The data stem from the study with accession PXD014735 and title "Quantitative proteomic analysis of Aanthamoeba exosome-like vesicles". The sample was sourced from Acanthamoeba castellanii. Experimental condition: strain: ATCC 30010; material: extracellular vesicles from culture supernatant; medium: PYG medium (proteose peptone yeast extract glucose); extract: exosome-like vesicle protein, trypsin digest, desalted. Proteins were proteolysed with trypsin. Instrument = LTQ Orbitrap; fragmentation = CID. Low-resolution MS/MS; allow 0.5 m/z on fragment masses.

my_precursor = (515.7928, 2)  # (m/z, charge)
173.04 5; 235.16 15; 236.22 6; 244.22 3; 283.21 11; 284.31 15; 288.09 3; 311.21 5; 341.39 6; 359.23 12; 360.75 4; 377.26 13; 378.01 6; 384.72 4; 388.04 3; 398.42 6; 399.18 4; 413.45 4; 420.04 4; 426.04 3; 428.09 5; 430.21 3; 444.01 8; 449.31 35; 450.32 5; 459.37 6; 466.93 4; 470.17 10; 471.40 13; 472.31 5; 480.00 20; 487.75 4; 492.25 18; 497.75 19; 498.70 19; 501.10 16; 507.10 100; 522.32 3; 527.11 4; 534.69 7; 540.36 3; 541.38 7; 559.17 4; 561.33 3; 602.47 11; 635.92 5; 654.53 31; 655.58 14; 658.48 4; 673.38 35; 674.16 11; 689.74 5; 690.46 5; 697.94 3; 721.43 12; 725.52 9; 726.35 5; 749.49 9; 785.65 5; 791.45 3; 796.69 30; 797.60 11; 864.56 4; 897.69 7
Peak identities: y2 +TD = 235.16, y4 +AA = 377.26, y6 +AI = 561.33, y7 +E = 690.46, b3 +KLV = 341.39, b5 +EA = 541.38, b6 +I = 654.53, b7 +A = 725.52, b8 +A = 796.69, b9 +T = 897.69, b9(2+) = 449.31, y4-H2O = 359.23, prec-H2O(2+) = 507.10, b6 M+1 = 655.58, b7 M+1 = 726.35, b8 M+1 = 797.60
Proposed sequence: KLVEAIAATD, near certain
Error: +0.4 ppm | Matched intensity: 45% | Backbone bonds with an ion: 7 of 9 | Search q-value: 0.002 | Protein match: Leucine-binding protein domain-containing protein (ACA1_279470, L8H749) | Specificity: one end was not made by the enzyme | Residues whose order the peaks leave open: K1-V3